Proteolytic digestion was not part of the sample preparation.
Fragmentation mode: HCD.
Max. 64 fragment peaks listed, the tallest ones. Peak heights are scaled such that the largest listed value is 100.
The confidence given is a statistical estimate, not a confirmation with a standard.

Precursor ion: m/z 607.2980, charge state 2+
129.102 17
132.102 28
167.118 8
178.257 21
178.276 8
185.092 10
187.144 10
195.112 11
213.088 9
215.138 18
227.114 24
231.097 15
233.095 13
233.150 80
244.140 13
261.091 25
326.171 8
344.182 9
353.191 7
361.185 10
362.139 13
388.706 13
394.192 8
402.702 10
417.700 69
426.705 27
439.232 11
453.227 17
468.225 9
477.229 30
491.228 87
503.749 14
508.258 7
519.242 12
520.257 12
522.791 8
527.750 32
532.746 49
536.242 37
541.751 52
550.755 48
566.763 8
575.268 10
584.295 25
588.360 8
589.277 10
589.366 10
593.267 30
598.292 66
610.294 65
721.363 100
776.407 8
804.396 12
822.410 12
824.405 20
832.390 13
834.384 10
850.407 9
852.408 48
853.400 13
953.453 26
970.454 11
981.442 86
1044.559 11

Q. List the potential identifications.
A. SRYEGKMETL (99%)

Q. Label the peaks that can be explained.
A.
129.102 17 n/a
132.102 28 y1+
167.118 8 n/a
178.257 21 n/a
178.276 8 n/a
185.092 10 n/a
187.144 10 n/a
195.112 11 n/a
213.088 9 ET-H2O internal
215.138 18 y2-H2O+
227.114 24 b2-NH3+
231.097 15 ET internal
233.095 13 ME-CO internal
233.150 80 y2+
244.140 13 b2+
261.091 25 ME internal
326.171 8 n/a
344.182 9 y3-H2O+
353.191 7 n/a
361.185 10 b6++
362.139 13 MET internal
388.706 13 n/a
394.192 8 n/a
402.702 10 n/a
417.700 69 b7-H2O++
426.705 27 b7++
439.232 11 n/a
453.227 17 n/a
468.225 9 n/a
477.229 30 n/a
491.228 87 b8++
503.749 14 n/a
508.258 7 n/a
519.242 12 n/a
520.257 12 n/a
522.791 8 n/a
527.750 32 n/a
532.746 49 b9-H2O++
536.242 37 b4+
541.751 52 b9++
550.755 48 n/a
566.763 8 n/a
575.268 10 n/a
584.295 25 n/a
588.360 8 n/a
589.277 10 n/a
589.366 10 n/a
593.267 30 b5+
598.292 66 prec-H2O++
610.294 65 n/a
721.363 100 b6+
776.407 8 n/a
804.396 12 n/a
822.410 12 n/a
824.405 20 a7+
832.390 13 n/a
834.384 10 b7-H2O+
850.407 9 n/a
852.408 48 b7+
853.400 13 n/a
953.453 26 a8+
970.454 11 y8+
981.442 86 b8+
1044.559 11 n/a